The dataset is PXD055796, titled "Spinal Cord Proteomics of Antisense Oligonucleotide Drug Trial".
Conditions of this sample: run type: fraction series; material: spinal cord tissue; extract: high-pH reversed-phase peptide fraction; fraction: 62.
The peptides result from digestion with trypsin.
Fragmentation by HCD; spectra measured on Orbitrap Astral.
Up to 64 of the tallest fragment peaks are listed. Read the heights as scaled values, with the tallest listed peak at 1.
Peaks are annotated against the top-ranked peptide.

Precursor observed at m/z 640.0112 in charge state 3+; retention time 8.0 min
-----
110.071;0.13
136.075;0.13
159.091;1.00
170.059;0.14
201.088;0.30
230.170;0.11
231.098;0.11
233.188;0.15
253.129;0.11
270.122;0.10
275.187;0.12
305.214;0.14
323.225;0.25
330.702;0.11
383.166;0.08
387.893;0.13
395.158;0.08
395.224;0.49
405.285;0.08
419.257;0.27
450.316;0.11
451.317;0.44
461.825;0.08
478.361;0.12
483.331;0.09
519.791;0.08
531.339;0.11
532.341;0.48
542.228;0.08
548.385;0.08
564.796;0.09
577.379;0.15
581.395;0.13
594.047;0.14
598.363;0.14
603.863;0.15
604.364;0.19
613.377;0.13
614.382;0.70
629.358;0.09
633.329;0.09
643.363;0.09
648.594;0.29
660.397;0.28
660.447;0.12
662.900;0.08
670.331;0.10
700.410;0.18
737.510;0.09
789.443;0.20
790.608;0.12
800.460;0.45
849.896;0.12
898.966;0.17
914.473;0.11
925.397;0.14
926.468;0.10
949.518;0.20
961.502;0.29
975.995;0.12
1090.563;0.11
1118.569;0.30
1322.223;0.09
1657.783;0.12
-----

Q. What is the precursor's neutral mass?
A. Take the m/z, subtract 1.00728, multiply what remains by 3, and you get 1917.012 Da.

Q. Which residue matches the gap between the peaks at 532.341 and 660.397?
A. Peak-to-peak difference 128.056; matches glutamine (Q), residue mass 128.059.

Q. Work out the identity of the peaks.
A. 451.317 (y1 +K(+304.21)) | 614.382 (y2 +Y) | 800.460 (y3 +W) | 419.257 (b1 +(+304.21)-N) | 532.341 (b2 +L) | 660.397 (b3 +Q) | 789.443 (b4 +E) | 1118.569 (b7 +AEE) | 1090.563 (a7) | 136.075 (Imm-Y) | 159.091 (Imm-W) | 305.214 (whole tag)

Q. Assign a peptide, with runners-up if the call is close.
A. (+304.21)-NLQEAEEWYK(+304.21) (99%)

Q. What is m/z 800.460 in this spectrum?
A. m/z 800.460 = y3; the last 3 residues (WYK), charge 1+.

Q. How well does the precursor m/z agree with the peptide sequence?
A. Computed m/z 640.0116, giving -0.6 ppm error.

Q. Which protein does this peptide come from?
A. Vimentin (VIM, P08670), residues 283 to 292 (other genes whose proteins hold it: 1).

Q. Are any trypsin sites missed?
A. The peptide contains none.